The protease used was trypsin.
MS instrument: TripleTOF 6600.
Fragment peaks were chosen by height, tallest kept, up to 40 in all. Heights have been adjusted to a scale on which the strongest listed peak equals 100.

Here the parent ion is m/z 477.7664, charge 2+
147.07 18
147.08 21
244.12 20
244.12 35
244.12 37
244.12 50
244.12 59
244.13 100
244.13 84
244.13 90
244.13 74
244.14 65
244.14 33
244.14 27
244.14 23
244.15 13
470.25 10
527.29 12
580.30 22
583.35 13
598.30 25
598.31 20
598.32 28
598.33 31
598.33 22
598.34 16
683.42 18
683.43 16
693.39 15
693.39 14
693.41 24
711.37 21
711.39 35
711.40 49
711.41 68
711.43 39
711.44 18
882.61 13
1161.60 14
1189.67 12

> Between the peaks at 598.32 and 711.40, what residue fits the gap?
Gap of 113.08 observed, consistent with residue mass 113.08 for leucine or isoleucine (L/I).

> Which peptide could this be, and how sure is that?
QGDIIALPQ
Conf.: confident, 98%
Could also be: none close

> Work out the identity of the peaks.
147.08 -> y1; 244.13 -> y2; 527.29 -> b5; 580.30 -> b6-H2O; 598.32 -> b6; 693.39 -> b7-H2O; 711.40 -> b7

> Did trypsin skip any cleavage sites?
No, none.

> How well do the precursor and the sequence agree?
Error in ppm: +0.1 (calculated m/z 477.7664).

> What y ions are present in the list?
y1 and y2.

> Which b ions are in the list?
b5, b6 and b7.